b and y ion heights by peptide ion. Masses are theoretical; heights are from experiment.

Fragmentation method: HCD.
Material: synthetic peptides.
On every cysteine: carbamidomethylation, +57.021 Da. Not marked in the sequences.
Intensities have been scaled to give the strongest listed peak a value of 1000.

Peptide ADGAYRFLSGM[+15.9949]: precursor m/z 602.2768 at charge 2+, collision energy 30
m/z: 166.053; Int: 1000 y1 | m/z: 187.071; Int: 370 b2 | m/z: 223.075; Int: 890 y2 | m/z: 244.093; Int: 540 b3 | m/z: 310.107; Int: 720 y3
m/z: 315.130; Int: 140 b4 | m/z: 423.191; Int: 90 y4 | m/z: 480.734; Int: 60 y8 2+ | m/z: 634.294; Int: 200 b6 | m/z: 726.360; Int: 200 y6
m/z: 781.363; Int: 200 b7 | m/z: 889.424; Int: 580 y7 | m/z: 894.447; Int: 650 b8 | m/z: 960.461; Int: 160 y8 | m/z: 981.479; Int: 360 b9
m/z: 1017.482; Int: 390 y9 | m/z: 1038.500; Int: 270 b10 | m/z: 1132.509; Int: 60 y10

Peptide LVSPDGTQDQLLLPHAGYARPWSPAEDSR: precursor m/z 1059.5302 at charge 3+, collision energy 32
m/z: 175.119; Int: 40 y1 | m/z: 213.160; Int: 130 b2 | m/z: 262.151; Int: 480 y2 | m/z: 300.192; Int: 50 b3 | m/z: 377.178; Int: 30 y3
m/z: 381.175; Int: 60 y7 2+ | m/z: 636.310; Int: 10 y11 2+ | m/z: 674.310; Int: 20 y6 | m/z: 717.842; Int: 10 y12 2+ | m/z: 746.352; Int: 70 y13 2+
m/z: 781.871; Int: 60 y14 2+ | m/z: 850.400; Int: 40 y15 2+ | m/z: 898.927; Int: 1000 y16 2+ | m/z: 913.426; Int: 20 b9 | m/z: 955.469; Int: 310 y17 2+
m/z: 1012.011; Int: 260 y18 2+ | m/z: 1044.474; Int: 60 y9 | m/z: 1068.553; Int: 160 y19 2+ | m/z: 1132.582; Int: 210 y20 2+ | m/z: 1154.569; Int: 10 b11
m/z: 1190.096; Int: 160 y21 2+ | m/z: 1252.140; Int: 130 b23 2+ | m/z: 1254.125; Int: 130 y22 2+ | m/z: 1267.653; Int: 10 b12 | m/z: 1304.649; Int: 50 y23 2+
m/z: 1333.160; Int: 100 y24 2+ | m/z: 1380.737; Int: 10 b13 | m/z: 1390.673; Int: 50 y25 2+ | m/z: 1482.715; Int: 90 y27 2+

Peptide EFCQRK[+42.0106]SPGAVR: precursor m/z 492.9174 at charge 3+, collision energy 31
m/z: 175.119; Int: 120 y1 | m/z: 250.153; Int: 250 y5 2+ | m/z: 345.224; Int: 50 y3 | m/z: 402.246; Int: 250 y4 | m/z: 456.772; Int: 170 y8 2+
m/z: 499.299; Int: 1000 y5 | m/z: 520.802; Int: 280 y9 2+ | m/z: 586.331; Int: 120 y6 | m/z: 600.817; Int: 800 y10 2+ | m/z: 674.351; Int: 120 y11 2+
m/z: 721.309; Int: 80 b5 | m/z: 756.436; Int: 30 y7 | m/z: 978.446; Int: 20 b7

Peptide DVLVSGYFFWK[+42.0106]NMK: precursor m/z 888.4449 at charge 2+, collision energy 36
m/z: 147.113; Int: 70 y1 | m/z: 215.103; Int: 1000 b2 | m/z: 278.153; Int: 80 y2 | m/z: 328.187; Int: 490 b3 | m/z: 392.196; Int: 210 y3
m/z: 427.255; Int: 50 b4 | m/z: 562.302; Int: 350 y4 | m/z: 748.381; Int: 260 y5 | m/z: 895.449; Int: 180 y6 | m/z: 1042.518; Int: 120 y7
m/z: 1205.581; Int: 30 y8 | m/z: 1262.603; Int: 60 y9 | m/z: 1349.635; Int: 140 y10